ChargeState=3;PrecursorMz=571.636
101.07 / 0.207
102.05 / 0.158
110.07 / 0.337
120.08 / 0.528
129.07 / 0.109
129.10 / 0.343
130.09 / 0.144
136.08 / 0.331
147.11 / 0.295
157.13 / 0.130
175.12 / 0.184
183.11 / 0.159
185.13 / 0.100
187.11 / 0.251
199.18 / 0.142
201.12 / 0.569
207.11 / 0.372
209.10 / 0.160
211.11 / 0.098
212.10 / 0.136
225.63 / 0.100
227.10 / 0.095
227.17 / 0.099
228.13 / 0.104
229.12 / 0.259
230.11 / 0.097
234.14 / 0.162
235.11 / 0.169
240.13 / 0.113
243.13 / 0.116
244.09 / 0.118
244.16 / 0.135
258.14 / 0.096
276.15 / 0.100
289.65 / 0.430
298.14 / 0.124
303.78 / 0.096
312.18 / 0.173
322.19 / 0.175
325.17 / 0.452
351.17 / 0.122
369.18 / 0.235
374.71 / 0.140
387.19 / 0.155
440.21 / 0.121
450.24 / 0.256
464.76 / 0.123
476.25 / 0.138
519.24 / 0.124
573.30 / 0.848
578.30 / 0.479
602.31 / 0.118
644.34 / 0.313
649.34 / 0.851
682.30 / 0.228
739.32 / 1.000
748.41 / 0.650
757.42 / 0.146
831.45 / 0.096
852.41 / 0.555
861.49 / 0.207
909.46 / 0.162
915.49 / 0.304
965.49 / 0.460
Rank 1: HAIQQAVLLGYNEEK, 0.99
Modifications: none
Molecular formula: C76H121N21O24
Cleavages seen: 12 of 14
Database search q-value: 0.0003
Protein match: Uncharacterized protein LOC116290938 (LOC116290938, A0A6P8HMQ5)
Peptide ends: one end was not made by the enzyme
Order not fixed by the main ion series: H1-A2, N12-E13
Ion assignments: 101.07 is immonium Q, 102.05 is immonium E, 110.07 is immonium H, 129.10 is y1-H2O+, 130.09 is y1-NH3+, 136.08 is immonium Y, 147.11 is y1+, 157.13 is internal AI-CO, 185.13 is internal AI, 199.18 is internal LL-CO, 209.10 is b2+, 225.63 is b4++, 227.17 is internal LL, 244.09 is internal NE, 258.14 is y2-H2O+, 276.15 is y2+, 289.65 is b5++, 322.19 is b3+, 325.17 is b6++, 374.71 is b7++, 387.19 is y3-H2O+, 450.24 is b4+, 519.24 is y4+, 578.30 is b5+, 649.34 is b6+, 682.30 is y5+, 739.32 is y6+, 748.41 is b7+, 852.41 is y7+, 861.49 is b8+, 965.49 is y8+

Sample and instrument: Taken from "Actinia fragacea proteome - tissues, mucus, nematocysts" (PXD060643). The sample was sourced from Actinia fragacea. Sample details: extract: SDT buffer protein extract, trypsin digest. The proteins underwent trypsin digestion. Run on Q Exactive HF, fragmented with HCD.